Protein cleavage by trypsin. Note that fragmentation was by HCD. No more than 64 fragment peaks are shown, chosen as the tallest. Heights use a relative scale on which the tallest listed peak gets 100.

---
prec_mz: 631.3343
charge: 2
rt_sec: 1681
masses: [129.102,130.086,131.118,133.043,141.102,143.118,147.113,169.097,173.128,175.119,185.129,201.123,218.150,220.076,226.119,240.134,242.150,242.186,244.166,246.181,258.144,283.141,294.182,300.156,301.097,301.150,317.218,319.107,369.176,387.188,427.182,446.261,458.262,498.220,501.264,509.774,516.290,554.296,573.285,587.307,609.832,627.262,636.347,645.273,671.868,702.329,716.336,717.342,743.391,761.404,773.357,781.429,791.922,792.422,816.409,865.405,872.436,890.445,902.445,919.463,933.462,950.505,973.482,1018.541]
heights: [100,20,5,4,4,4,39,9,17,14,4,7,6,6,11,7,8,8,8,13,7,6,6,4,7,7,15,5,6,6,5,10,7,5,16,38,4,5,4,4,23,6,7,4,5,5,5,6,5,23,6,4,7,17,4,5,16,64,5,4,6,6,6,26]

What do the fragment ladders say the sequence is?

For precursor m/z 631.3343 and charge 2+: neutral mass 1260.654 Da.

y ladder (C-terminus first), start = water + proton (19.018):
y1 147.113: +128.095 = K
y2 246.181: +99.068 = V
y3 317.218: +71.037 = A
y4 446.261: +129.043 = E
y(n) 761.404: +315.143 = a gap that this step does not resolve
y(n) 890.445: +129.041 = E
y(n) 1018.541: +128.096 = K
From the last y ion up to MH+: 243.12 = a gap that may be D + K, or G + W, or R + S (this step gives no order)

We read the b series from the N-terminus, starting from a proton (1.007):
b(n) 501.264: +500.257 = a gap that this step does not resolve
b(n) 717.342: +216.078 = a gap that may be D + T, or E + S (this step gives no order)
b(n) 816.409: +99.067 = V

So far the sequence reads {243.12}KE{216.078}VEAVK, with masses in place of the unread parts.

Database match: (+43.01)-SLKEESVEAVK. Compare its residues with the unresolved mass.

243.12 = (+43.01)-SL (calculated 243.122)
216.078 = ES (calculated 216.075)
Calculated mass 1260.656 Da; observed 1260.654 Da.

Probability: 99%
Annotation: y1 at 147.11 | y2 at 246.18 | y3 at 317.22 | y4 at 446.26 | y7 at 761.40 | y8 at 890.45 | y9 at 1018.54 | y9++ at 509.77 | b4 at 501.26 | b6 at 717.34 | b7 at 816.41 | y1-H2O at 129.10 | y1-NH3 at 130.09 | y7-H2O at 743.39 | y8-H2O at 872.44 | b2-H2O at 226.12 | internal-KE-H2O at 240.13 | internal-LK at 242.19 | internal-KE at 258.14 | internal-VEA at 300.16 | internal-KEE-H2O at 369.18 | internal-KEE at 387.19